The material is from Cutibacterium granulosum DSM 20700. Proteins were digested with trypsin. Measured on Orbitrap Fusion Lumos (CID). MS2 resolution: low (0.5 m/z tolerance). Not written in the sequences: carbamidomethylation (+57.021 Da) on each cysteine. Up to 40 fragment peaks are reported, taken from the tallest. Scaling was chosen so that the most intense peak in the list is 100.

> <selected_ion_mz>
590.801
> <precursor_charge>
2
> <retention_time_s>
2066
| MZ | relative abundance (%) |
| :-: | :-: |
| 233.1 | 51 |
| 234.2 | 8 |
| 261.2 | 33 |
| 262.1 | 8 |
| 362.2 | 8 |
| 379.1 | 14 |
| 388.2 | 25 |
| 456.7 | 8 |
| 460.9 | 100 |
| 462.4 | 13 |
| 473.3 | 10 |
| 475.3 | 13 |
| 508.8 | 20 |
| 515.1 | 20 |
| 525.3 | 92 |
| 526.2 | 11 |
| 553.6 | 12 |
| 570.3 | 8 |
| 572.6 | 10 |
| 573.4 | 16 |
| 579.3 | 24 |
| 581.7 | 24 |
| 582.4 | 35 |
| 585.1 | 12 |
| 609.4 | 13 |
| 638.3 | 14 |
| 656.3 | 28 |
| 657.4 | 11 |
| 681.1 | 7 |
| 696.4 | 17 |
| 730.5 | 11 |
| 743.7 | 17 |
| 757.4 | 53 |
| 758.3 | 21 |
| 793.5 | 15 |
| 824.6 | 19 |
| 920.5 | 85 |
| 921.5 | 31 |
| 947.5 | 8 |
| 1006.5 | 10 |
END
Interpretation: FIYTMHNVR - 99%
Modifications: none | Formula: C54H81N15O13S | Bond coverage: 5 of 8 | Observed mass: 1179.587 Da | Cleavage: one end was not made by the enzyme
Fragment matches: 388.2 = y3, 525.3 = y4, 757.4 = y6, 920.5 = y7, 460.9 = y7(2+), 261.2 = b2, 793.5 = b6, 1006.5 = b8, 638.3 = b5-H2O, 233.1 = a2, 656.3 = y5 or b5, 581.7 = parent-H2O(2+), 526.2 = y4 iso1, 758.3 = y6 iso1, 921.5 = y7 iso1